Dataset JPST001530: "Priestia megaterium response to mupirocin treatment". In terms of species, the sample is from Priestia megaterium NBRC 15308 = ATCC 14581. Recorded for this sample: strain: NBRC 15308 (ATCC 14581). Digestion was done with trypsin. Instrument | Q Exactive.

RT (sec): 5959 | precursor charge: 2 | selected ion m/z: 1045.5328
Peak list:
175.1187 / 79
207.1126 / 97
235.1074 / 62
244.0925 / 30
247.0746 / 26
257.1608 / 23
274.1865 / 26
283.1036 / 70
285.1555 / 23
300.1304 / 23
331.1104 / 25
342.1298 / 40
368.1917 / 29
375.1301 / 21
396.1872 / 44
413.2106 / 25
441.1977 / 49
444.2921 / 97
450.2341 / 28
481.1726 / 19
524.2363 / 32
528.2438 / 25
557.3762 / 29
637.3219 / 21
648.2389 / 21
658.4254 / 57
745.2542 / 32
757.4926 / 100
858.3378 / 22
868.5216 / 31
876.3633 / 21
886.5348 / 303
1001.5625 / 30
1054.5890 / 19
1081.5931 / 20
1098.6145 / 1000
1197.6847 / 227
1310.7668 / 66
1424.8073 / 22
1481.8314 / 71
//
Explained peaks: 1098.61 y10, 886.53 y8, 1197.68 y11, 757.49 y7, 444.29 y4, 207.11 a2, 175.12 y1, 1481.83 y14, 1310.77 y12, 235.11 b2, 658.43 y6, 441.20 internal VPDE, 342.13 internal PDE, 868.52 y8-H2O, 1001.56 y9, 244.09 internal DQ, 557.38 y5, 274.19 y2, 247.07 internal MD, 413.21 internal QGNL, 300.13 internal QGN, 285.16 internal GNL, 257.16 y2-NH3, 1424.81 y13, 375.13 internal MDQ, 876.36 b8-NH3, 648.24 b6-H2O, 1081.59 y10-NH3, 481.17 b4
ID: SFMDQGNLVPDEVTIGIVR 99%
Chemical formula: C91H148N24O30S; Precursor error: -0.2 ppm; Matched intensity: 88%; Bond coverage: 15 of 18; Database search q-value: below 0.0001; Protein match: Adenylate kinase (adk, A0A0B6AEB3); Location: 51-69; Organism: Priestia megaterium